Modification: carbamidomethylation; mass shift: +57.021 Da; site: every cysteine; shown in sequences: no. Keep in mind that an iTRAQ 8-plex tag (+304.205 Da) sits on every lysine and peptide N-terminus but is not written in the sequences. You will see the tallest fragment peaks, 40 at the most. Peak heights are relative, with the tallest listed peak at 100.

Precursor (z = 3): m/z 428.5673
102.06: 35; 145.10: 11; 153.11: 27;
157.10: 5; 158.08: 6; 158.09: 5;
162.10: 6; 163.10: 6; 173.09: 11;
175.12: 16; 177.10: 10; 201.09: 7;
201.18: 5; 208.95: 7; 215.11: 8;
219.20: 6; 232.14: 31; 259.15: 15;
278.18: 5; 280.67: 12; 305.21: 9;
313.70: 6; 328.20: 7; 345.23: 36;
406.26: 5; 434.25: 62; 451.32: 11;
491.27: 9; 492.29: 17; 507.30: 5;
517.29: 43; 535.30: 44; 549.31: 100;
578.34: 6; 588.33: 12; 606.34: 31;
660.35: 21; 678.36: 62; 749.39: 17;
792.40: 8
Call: ETAEGFLGR (high, 99%)
Elemental formula: C49[13C]7H90N15[15N]O18; Precursor error: -1.8 ppm; From protein: Heat shock protein 70 (PTTT1_LOCUS3339, A0A8J9X113); Protein positions: 107-115; Organism: Phaeodactylum tricornutum
Peaks accounted for:
* 549.31 = y5
* 434.25 = b1
* 678.36 = y6
* 535.30 = b2
* 517.29 = b2-H2O
* 345.23 = y3
* 102.06 = immonium E
* 606.34 = b3
* 232.14 = y2
* 660.35 = y6-H2O
* 749.39 = y7
* 492.29 = y4
* 175.12 = y1
* 588.33 = b3-H2O
* 173.09 = internal TA
* 145.10 = internal TA-CO
* 792.40 = b5
* 215.11 = y2-NH3
* 201.09 = internal AE
* 328.20 = y3-NH3
* 578.34 = a3
* 158.09 = y1-NH3
* 507.30 = a2
* 406.26 = a1

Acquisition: Source organism: Phaeodactylum tricornutum. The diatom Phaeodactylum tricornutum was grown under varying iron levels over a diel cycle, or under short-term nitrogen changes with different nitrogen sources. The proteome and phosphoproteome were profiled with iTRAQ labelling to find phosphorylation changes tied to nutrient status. Recorded for this sample: material: cells. The enzyme used for digestion was trypsin. The measurements were made on LTQ Orbitrap Velos.